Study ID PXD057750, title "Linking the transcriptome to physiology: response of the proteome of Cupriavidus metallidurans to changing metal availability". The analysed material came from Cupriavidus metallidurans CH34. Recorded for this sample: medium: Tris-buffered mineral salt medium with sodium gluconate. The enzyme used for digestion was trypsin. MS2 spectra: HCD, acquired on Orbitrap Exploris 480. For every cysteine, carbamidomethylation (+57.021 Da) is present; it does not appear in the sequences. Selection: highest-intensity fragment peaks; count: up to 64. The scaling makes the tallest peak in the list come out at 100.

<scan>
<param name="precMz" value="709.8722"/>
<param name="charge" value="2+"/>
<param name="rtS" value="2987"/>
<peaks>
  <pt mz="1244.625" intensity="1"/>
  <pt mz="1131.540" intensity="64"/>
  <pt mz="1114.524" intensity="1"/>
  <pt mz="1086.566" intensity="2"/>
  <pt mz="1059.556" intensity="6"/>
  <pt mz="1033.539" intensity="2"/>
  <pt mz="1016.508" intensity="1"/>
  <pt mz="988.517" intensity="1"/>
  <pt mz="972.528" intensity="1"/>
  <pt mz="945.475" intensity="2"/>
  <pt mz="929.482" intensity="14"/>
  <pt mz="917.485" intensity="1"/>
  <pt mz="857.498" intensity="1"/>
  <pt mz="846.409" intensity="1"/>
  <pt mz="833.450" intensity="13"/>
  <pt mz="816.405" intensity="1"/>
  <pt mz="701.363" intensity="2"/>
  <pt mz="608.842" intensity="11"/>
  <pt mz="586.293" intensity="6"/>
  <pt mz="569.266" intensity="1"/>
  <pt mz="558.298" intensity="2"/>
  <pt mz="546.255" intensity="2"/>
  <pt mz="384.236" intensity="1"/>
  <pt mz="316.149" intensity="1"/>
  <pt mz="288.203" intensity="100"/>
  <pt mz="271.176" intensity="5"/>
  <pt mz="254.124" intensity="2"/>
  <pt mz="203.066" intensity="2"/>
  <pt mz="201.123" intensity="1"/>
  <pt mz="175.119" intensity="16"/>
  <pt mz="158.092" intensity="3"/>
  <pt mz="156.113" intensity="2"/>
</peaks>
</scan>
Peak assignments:
| m/z | ion |
|---|---|
| 175.119 | y1 +R |
| 288.203 | y2 +I |
| 833.450 | y7 |
| 608.842 | y10++ +LNR |
| 203.066 | b2 +SD |
| 316.149 | b3 +L |
| 586.293 | b5 +NR |
| 846.409 | b7 +PY |
| 945.475 | b8 +V |
| 1016.508 | b9 +A |
| 1131.540 | b10 +D |
| 1244.625 | b11 +I |
| 158.092 | y1-NH3 |
| 271.176 | y2-NH3 |
| 972.528 | y8-NH3 |
| 1086.566 | y9-NH3 |
| 569.266 | b5-NH3 |
| 1114.524 | b10-NH3 |
| 558.298 | a5 |
| 917.485 | a8 |
| 988.517 | a9 |
| 701.363 | parent-NH3++ |
| 384.236 | internal LNR |
| 546.255 | internal PYVAD |
Match: SDLNRPYVADIR (prob. 99%)
Mods: none
Calculated mass: 1417.7314 Da
Intensity explained: 89%
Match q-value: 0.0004
Protein match: Lipoprotein (Rmet_4988, Q1LDC6)
Taxon: Cupriavidus metallidurans
Neutral mass: 1417.730 Da